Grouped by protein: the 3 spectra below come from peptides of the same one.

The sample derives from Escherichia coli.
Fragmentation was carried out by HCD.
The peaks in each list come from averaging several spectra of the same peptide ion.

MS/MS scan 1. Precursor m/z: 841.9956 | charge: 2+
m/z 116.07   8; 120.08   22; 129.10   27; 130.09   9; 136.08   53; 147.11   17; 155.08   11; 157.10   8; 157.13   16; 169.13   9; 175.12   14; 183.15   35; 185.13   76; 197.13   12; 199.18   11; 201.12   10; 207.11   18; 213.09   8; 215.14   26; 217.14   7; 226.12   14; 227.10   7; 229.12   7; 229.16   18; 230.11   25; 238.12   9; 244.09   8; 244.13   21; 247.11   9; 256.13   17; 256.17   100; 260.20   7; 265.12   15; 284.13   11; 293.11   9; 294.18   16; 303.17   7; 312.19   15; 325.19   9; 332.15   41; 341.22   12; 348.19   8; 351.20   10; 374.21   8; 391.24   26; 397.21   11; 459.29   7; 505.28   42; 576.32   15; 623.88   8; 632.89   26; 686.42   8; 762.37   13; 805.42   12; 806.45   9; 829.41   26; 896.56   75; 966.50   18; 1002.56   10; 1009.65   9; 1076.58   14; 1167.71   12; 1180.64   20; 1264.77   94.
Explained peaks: 129.10 -> y1-H2O; 130.09 -> y1-NH3; 136.08 -> imm. Y; 147.11 -> y1; 155.08 -> internal-PG; 157.13 -> a2; 185.13 -> b2; 197.13 -> internal-TL-H2O; 215.14 -> internal-TL; 238.12 -> internal-PGT-H2O; 256.13 -> internal-PGT; 256.17 -> b3; 260.20 -> y2; 294.18 -> internal-TLP-H2O; 312.19 -> internal-TLP; 325.19 -> internal-PIN; 341.22 -> internal-INL; 459.29 -> y4; 623.88 -> y12-H2O 2+; 632.89 -> y12 2+; 686.42 -> y6; 896.56 -> y8; 1009.65 -> y9; 1167.71 -> y11; 1264.77 -> y12
Leading candidate: LAAYPGTLPINLAQLK
Posterior probability: 0.99
Close rivals: none

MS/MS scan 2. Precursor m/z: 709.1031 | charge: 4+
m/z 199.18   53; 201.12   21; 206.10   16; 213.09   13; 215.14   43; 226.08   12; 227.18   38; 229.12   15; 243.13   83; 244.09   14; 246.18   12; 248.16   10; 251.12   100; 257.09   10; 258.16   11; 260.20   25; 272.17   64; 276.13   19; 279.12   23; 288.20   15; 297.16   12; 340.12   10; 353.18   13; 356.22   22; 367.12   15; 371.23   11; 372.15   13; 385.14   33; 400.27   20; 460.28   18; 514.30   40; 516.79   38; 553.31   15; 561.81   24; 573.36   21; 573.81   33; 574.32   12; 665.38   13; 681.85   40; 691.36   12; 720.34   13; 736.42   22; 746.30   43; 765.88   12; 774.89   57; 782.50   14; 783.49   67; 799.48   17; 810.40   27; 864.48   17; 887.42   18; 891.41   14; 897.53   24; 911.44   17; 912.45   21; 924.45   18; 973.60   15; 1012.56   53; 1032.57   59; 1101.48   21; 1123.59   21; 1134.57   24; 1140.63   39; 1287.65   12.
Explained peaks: 215.14 -> a2; 243.13 -> b2; 272.17 -> y2; 297.16 -> internal-PAQ; 356.22 -> b3; 385.14 -> internal-PDGD; 400.27 -> y3; 516.79 -> y9 2+; 573.81 -> y10 2+; 665.38 -> y5; 681.85 -> y12 2+; 736.42 -> y6; 765.88 -> y13-H2O 2+; 774.89 -> y13 2+; 810.40 -> y14 2+; 864.48 -> y7; 887.42 -> b8; 924.45 -> y16 2+; 1032.57 -> y9
Leading candidate: LELPDGDFVDLAWSENPAQAQHKPR
Posterior probability: 0.99
Close rivals: none

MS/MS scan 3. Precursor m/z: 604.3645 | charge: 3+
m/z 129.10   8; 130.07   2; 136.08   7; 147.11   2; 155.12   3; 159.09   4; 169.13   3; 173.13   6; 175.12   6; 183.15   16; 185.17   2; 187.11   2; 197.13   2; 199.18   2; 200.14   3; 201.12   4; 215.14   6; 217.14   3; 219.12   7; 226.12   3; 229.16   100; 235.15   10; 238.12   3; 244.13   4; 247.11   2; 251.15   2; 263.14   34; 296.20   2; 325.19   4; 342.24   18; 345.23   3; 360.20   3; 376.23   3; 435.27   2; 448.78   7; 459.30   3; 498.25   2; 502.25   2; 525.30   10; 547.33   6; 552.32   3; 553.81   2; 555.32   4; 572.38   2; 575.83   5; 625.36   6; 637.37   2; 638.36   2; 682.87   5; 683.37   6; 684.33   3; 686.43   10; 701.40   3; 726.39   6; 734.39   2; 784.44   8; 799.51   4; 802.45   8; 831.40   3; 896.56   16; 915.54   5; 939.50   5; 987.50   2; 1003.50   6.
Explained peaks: 129.10 -> y1-H2O; 136.08 -> imm. Y; 147.11 -> y1; 296.20 -> b3-NH3; 325.19 -> internal-PIN; 448.78 -> y8 2+; 459.30 -> y4; 547.33 -> b5; 572.38 -> y5; 637.37 -> internal-PINLAQ; 686.43 -> y6; 701.40 -> b7; 784.44 -> b8-H2O; 799.51 -> y7; 802.45 -> b8; 896.56 -> y8; 915.54 -> b9
Leading candidate: KLAAYPGTLPINLAQLK
Posterior probability: 0.99
Close rivals: none

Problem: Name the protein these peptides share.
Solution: Putative esterase YheT (yheT, P45524).

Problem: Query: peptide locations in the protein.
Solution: LELPDGDFVDLAWSENPAQAQHKPR (50-74), KLAAYPGTLPINLAQLK (214-230), LAAYPGTLPINLAQLK (215-230).

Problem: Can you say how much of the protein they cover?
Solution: 42 of 340 residues covered (12%).